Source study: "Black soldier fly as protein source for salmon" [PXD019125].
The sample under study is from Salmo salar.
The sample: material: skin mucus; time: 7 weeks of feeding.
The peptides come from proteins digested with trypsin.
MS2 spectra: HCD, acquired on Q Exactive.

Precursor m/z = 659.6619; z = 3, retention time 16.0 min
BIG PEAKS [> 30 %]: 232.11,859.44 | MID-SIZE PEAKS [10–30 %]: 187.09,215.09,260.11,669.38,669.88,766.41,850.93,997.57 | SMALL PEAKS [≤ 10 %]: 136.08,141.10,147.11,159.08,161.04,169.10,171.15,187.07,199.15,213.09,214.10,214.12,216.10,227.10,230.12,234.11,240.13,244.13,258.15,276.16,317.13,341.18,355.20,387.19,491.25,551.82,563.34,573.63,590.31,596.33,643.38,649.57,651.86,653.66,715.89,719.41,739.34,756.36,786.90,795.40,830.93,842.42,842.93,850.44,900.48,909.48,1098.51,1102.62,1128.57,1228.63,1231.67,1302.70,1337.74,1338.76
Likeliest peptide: C(+57.02)VGETQAEKRVEVSQEK
Conf.: 99%
Mass error: +0.3 ppm; Intensity explained: 56%; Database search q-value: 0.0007; Source protein: Deoxynucleoside triphosphate triphosphohydrolase SAMHD1 (LOC106591291, A0ABM3EGV4); Taxon: Salmo salar
Ion assignments: 147.11 y1+ | 159.08 internal-GE-CO | 187.07 internal-GE | 230.12 internal-TQ | 232.11 a2+ | 258.15 y2-H2O+ | 260.11 b2+ | 276.16 y2+ | 317.13 b3+ | 387.19 y3-NH3+ | 491.25 y4+ | 551.82 y9++ | 590.31 y5+ | 651.86 y11++ | 653.66 prec-H2O+++ | 715.89 y12++ | 766.41 y13++ | 830.93 y14++ | 842.42 b15-H2O++ | 850.44 y15-H2O++ | 850.93 y15-NH3++ | 859.44 y15++ | 1102.62 y9+ | 1231.67 y10+ | 1302.70 y11+
Likely co-fragmented peptide: NTKGPEEEGGVVVPDKPEKPEKAAK/4 at m/z 659.10, with 216.10 b2+ | 643.38 y6+ | 997.57 y9+ | 1098.51 b11+ | 1337.74 y12+